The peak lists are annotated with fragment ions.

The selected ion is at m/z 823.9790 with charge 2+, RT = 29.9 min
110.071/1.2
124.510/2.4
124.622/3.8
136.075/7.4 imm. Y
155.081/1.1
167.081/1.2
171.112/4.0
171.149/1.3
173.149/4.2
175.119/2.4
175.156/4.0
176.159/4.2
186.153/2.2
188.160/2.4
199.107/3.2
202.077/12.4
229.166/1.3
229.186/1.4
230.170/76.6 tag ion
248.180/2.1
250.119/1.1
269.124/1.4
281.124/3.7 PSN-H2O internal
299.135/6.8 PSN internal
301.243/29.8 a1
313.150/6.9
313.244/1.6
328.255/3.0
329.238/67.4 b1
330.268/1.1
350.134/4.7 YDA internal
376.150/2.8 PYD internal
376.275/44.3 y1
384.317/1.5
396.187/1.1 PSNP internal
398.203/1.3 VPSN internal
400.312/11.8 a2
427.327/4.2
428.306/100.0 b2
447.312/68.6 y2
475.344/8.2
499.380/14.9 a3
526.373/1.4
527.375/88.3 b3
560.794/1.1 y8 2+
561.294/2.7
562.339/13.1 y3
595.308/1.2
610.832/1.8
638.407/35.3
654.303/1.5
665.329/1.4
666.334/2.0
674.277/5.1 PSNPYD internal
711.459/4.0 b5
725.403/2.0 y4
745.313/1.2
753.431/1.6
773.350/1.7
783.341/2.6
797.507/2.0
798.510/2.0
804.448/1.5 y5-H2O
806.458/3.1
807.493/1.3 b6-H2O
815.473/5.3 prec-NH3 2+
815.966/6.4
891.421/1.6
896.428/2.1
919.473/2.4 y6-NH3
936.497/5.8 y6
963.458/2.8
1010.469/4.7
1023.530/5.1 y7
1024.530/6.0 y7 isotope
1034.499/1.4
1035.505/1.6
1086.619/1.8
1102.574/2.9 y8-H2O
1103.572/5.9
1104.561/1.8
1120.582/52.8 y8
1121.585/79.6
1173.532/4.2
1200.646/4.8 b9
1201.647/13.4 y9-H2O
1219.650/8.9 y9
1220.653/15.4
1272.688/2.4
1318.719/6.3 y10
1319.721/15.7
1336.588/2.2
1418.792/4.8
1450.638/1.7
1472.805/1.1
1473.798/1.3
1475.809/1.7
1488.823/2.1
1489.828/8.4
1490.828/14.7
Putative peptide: (tmt)-VVVPSNPYDAK(tmt)
Chance of being right: 99%
Mods: a TMT 6/10/11-plex tag on the N-terminus and a TMT 6/10/11-plex tag on K11 | Theoretical neutral mass: 1645.9445 Da | Precursor error: -0.6 ppm | Residues the ladder does not order: N6-P7

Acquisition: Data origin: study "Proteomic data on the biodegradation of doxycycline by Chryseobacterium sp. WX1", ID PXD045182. This one is from Chryseobacterium sp. P567. Conditions of this sample: strain: WX1; material: cells; time: 24 h; medium: doxycycline degradation medium. Digestion of the proteins employed trypsin. Acquisition details: instrument Orbitrap Exploris 480, fragmentation HCD.